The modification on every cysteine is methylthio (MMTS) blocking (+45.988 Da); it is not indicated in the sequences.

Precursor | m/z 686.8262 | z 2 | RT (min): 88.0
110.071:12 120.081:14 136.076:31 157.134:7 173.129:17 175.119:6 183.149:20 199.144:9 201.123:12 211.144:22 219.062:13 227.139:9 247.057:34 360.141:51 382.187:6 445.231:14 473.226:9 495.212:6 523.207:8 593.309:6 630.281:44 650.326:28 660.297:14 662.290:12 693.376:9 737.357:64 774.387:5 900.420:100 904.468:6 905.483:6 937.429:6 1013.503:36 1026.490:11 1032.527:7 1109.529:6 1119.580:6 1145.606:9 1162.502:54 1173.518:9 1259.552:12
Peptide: LPCIYSGFSSPR
Certainty: 0.99
Elemental formula: C61H93N15O17S2
Theoretical neutral mass: 1371.6315 Da
Matched intensity: 76%
Backbone bonds with an ion: 8 of 11
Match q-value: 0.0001
From protein: Junctional adhesion molecule A (F11r, Q9JHY1)
Protein positions: 47-58
Organism: Rattus norvegicus
Observed mass: 1371.638 Da
Fragment annotation: 120.081 = imm F, 136.076 = imm Y, 175.119 = y1, 183.149 = a2, 211.144 = b2, 219.062 = internal PC-28, 247.057 = internal PC, 360.141 = b3, 445.231 = a4, 473.226 = b4, 523.207 = internal PCIY, 593.309 = y5, 630.281 = y11^2+, 650.326 = y6, 737.357 = y7, 900.420 = y8, 1013.503 = y9, 1162.502 = y10, 1259.552 = y11

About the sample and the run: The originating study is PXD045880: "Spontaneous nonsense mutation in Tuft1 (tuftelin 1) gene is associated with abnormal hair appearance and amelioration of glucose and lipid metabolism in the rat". The sample material stems from Rattus norvegicus. Recorded for this sample: strain: BXH6 recombinant inbred; material: liver; genotype: Tuft1 nonsense mutant. Cleavage enzyme: trypsin. Instrument and fragmentation method: Orbitrap Exploris 480, HCD.